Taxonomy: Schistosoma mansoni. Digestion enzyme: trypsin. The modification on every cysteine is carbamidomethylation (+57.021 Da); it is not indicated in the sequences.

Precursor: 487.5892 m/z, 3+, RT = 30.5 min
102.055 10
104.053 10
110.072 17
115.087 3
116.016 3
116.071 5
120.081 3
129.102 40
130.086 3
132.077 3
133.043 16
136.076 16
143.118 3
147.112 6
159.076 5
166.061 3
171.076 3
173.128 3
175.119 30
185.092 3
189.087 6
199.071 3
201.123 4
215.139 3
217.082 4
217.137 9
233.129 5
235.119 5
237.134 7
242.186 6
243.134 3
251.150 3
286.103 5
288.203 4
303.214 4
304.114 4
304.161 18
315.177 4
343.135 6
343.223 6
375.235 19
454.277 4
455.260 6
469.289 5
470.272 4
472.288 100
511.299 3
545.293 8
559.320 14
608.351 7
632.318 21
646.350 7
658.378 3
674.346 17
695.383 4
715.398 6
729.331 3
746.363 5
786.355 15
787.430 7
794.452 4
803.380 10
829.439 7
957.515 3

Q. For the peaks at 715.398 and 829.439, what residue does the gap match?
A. Observed difference: 114.041. Matching residue: asparagine (N). Residue mass: 114.043.

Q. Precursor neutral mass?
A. 1459.746 Da, calculated as (m/z − 1.00728) × 3.

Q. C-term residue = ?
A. Arginine, i.e. R.

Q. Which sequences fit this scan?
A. LKSSELGNCPSLR 99%

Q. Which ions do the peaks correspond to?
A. y1 175.12; y2 288.20; y3 375.24; y4 472.29; y5 632.32; y6 746.36; y7 803.38; b2 242.19; b5 545.29; b6 658.38; b7 715.40; b8 829.44; y4-18 454.28; y4-17 455.26; y6-17 729.33; y7-17 786.36; internal SL-28 173.13; internal PS 185.09; internal SE-28 189.09; internal SE-18 199.07; internal SL 201.12; internal EL-28 215.14; internal SE 217.08; internal EL 243.13; internal SSE-18 286.10; internal SSE 304.11; imm. E 102.06; imm. C(cam) 133.04

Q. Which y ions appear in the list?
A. y1, y2, y3, y4, y5, y6 and y7.

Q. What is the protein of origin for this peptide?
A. GDNF domain-containing protein (A0A5K4F6R0), residues 68 to 80.

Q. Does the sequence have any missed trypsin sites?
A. 1 found, after K2.